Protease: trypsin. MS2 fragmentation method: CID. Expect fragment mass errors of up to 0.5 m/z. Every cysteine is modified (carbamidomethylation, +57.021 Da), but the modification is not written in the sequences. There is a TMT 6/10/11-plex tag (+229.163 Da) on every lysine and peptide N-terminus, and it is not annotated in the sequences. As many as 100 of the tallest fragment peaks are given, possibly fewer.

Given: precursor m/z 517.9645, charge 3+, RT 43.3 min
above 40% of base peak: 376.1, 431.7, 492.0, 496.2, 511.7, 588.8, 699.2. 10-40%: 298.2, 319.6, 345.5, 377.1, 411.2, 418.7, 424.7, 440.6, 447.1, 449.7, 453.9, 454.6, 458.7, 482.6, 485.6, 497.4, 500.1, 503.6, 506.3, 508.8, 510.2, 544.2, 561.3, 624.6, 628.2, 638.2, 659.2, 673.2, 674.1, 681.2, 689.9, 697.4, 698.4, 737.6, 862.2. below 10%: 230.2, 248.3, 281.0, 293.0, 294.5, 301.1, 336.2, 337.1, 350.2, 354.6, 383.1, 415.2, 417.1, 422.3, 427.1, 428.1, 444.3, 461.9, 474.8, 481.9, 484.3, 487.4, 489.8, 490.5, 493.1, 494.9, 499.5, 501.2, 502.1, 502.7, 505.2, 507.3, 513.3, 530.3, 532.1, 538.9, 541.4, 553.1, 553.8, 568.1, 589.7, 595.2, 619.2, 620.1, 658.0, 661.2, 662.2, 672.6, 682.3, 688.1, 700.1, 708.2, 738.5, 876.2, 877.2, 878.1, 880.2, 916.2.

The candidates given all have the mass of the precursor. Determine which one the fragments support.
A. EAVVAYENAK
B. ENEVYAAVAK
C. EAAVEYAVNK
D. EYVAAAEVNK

A fits best. Matching b and y ions: 10 for A, 3 for B, 4 for C and 3 for D.

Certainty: almost certain
Assignments:
| m/z | ion |
|---|---|
| 350.2 | b5++ |
| 376.1 | y1 |
| 377.1 | y1 isotope |
| 427.1 | y5++ |
| 431.7 | b6++ |
| 447.1 | y2 |
| 496.2 | b7++ |
| 544.2 | y3-NH3 or b8-H2O++ |
| 561.3 | y3 |
| 588.8 | b9++ |
| 628.2 | b4 |
| 699.2 | b5 |
| 700.1 | b5 isotope |